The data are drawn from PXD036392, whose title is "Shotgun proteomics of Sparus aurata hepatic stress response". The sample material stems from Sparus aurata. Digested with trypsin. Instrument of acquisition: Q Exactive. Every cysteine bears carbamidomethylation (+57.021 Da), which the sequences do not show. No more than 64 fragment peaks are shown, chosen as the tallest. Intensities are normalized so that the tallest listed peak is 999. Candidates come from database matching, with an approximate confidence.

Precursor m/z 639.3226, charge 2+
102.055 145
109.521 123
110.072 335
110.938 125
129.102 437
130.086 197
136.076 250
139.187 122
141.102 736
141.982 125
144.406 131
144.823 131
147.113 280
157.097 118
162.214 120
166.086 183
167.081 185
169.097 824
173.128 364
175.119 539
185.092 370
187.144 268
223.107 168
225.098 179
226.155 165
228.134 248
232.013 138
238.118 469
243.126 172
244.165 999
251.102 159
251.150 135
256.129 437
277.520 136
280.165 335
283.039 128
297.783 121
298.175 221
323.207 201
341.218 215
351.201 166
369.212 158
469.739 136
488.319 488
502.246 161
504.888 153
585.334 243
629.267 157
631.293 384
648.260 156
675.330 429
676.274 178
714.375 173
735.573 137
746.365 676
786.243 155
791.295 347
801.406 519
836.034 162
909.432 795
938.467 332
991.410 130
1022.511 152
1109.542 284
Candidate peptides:
1. APSIYATNSEPK, probability 0.99
Modified residues: none
Theoretical neutral mass: 1276.6299 Da
Precursor mass error: +0.6 ppm
Share of listed intensity explained: 53%
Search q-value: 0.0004
Protein match: Cordon-bleu WH2 repeat protein like 1 (COBLL1, A0A671XJD6)
Protein positions: 678-689
Taxon: Sparus aurata
Precursor neutral mass: 1276.631 Da
Peak assignments:
102.055 145 immonium E
109.521 123 ?
110.072 335 ?
110.938 125 ?
129.102 437 y1-18
130.086 197 y1-17
136.076 250 immonium Y
139.187 122 ?
141.102 736 a2
141.982 125 ?
144.406 131 ?
144.823 131 ?
147.113 280 y1
157.097 118 int. PS-28
162.214 120 ?
166.086 183 ?
167.081 185 int. PS-18
169.097 824 b2
173.128 364 ?
175.119 539 ?
185.092 370 int. PS
187.144 268 ?
223.107 168 ?
225.098 179 ?
226.155 165 y2-18
228.134 248 a3
232.013 138 ?
238.118 469 b3-18
243.126 172 ?
244.165 999 y2
251.102 159 ?
251.150 135 ?
256.129 437 b3
277.520 136 ?
280.165 335 int. PSI-18
283.039 128 ?
297.783 121 ?
298.175 221 int. PSI
323.207 201 ?
341.218 215 a4
351.201 166 b4-18
369.212 158 b4
469.739 136 ?
488.319 488 ?
502.246 161 ?
504.888 153 ?
585.334 243 ?
629.267 157 ?
631.293 384 ?
648.260 156 ?
675.330 429 y6
676.274 178 ?
714.375 173 ?
735.573 137 ?
746.365 676 y7
786.243 155 ?
791.295 347 ?
801.406 519 ?
836.034 162 ?
909.432 795 y8
938.467 332 ?
991.410 130 ?
1022.511 152 y9
1109.542 284 y10